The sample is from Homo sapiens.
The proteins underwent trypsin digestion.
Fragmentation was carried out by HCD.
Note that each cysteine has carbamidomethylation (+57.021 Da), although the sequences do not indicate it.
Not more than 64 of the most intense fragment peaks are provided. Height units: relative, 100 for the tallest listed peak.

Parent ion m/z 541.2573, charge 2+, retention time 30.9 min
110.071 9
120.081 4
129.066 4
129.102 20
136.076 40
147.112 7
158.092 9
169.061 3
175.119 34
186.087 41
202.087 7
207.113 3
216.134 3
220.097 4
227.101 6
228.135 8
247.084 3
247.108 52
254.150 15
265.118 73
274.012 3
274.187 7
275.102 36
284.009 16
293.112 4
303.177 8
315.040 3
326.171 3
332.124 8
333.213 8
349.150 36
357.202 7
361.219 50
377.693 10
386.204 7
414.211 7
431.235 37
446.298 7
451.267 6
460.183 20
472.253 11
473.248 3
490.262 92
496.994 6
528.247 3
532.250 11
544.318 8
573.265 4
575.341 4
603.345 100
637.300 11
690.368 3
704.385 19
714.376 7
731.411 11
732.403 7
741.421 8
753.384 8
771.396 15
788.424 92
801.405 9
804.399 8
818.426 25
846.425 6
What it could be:
1. EYGQIESVR with an M+1 precursor (confidence 90%)
Explained intensity: 64%
Bond coverage: 7 of 8
Source protein: RNA-binding protein 34 (RBM34, P42696)
Location: 207-215
Precursor neutral mass: 1080.500 Da (M+1 peak)
Annotated peaks: [(603.345, "y5"), (788.424, "y7"), (490.262, "y4"), (265.118, "a2"), (361.219, "y3"), (186.087, "internal GQ"), (136.076, "immonium Y"), (275.102, "b2-18"), (349.150, "internal YGQ"), (175.119, "y1"), (460.183, "b4-18"), (771.396, "y7-17"), (731.411, "y6"), (472.253, "y4-18"), (158.092, "y1-17"), (332.124, "b3-18"), (714.376, "y6-17"), (357.202, "y6-18^2"), (386.204, "y7-17^2"), (274.187, "y2"), (573.265, "b5-18"), (293.112, "b2")]